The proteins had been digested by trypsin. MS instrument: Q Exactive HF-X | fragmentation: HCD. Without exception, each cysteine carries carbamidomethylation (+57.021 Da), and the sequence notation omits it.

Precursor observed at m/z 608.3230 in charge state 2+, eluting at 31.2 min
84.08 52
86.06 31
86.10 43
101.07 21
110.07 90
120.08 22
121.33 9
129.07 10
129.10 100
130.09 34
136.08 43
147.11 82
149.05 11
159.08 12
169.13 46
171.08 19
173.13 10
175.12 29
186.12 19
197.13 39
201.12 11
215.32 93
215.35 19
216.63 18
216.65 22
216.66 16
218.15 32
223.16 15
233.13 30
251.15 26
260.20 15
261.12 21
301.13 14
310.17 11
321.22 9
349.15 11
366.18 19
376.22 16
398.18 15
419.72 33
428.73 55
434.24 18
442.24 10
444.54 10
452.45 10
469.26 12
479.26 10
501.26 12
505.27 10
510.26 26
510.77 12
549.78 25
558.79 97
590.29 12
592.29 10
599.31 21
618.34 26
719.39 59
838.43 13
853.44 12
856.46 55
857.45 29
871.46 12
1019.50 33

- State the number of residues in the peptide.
  Its length is 11 residues.

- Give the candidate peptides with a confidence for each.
  * VPYHTIEGTAK (99%)

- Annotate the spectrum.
  147.11 [y1 +K], 218.15 [y2 +A], 376.22 [y4 +GT], 505.27 [y5 +E], 618.34 [y6 +I], 719.39 [y7 +T], 856.46 [y8 +H], 428.73 [y8^2], 510.26 [y9^2 +Y], 558.79 [y10^2 +P], 197.13 [b2 +VP], 129.10 [y1-H2O], 130.09 [y1-NH3], 201.12 [y2-NH3], 838.43 [y8-H2O], 419.72 [y8-H2O^2], 501.26 [y9-H2O^2], 549.78 [y10-H2O^2], 169.13 [a2], 599.31 [precursor-H2O^2], 159.08 [int(GT)], 233.13 [int(PY-CO)], 261.12 [int(PY)], 301.13 [int(YH)], 398.18 [int(PYH)], 84.08 [K-NH3 immonium], 86.10 [L/I immonium], 110.07 [H immonium], 136.08 [Y immonium]

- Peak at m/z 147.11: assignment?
  Ion y1 is the peak at m/z 147.11: the last residue (K), charge 1+.

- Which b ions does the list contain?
  b2.